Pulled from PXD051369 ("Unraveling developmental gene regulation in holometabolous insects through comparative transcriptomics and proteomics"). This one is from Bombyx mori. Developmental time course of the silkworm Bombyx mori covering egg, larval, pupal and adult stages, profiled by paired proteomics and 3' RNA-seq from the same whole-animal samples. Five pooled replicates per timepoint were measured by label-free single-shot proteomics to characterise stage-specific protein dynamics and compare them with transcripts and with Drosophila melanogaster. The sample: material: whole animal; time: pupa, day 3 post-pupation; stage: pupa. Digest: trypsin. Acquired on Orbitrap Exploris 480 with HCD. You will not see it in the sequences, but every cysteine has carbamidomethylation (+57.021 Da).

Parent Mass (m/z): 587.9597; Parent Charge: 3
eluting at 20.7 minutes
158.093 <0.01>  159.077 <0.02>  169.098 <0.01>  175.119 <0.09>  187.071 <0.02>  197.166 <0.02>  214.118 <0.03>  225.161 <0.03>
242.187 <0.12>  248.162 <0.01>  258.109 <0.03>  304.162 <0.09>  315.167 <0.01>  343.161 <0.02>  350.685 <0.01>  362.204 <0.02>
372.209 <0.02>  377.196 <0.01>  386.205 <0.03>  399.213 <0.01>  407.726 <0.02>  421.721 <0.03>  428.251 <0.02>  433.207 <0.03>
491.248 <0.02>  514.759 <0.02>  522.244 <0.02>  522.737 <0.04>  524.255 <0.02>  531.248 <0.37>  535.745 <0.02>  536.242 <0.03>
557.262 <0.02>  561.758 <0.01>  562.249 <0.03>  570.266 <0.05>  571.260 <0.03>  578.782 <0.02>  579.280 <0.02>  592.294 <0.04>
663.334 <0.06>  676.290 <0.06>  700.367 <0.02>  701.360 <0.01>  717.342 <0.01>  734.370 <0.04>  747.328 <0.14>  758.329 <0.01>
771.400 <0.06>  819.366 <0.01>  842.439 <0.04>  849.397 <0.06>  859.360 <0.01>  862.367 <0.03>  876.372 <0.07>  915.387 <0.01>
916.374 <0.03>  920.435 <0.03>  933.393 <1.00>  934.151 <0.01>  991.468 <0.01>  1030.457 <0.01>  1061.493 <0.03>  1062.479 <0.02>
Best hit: KKAEGDAAAADAATENTK (high)
Modified residues: none
Precursor error: +1.8 ppm
Cleavages seen: 11 of 17
Precursor neutral mass: 1760.857 Da
Stretches of unproven order: K1-D6, T17-K18
Fragment matches: y_6 663.334 | b_8 771.400 | y_8 849.397 | y_7 734.370 | y_5 592.294 | b_9 842.439 | b_8++ 386.205 | y_9 920.435 | b_9++ 421.721 | b_7 700.367 | y_3 362.204 | y_4 491.248 | b_11++ 514.759 | y_2 248.162 | b_7++ 350.685 | y_7-NH3 717.342 | y_10 991.468 | b_6++ 315.167 | b_8-H2O++ 377.196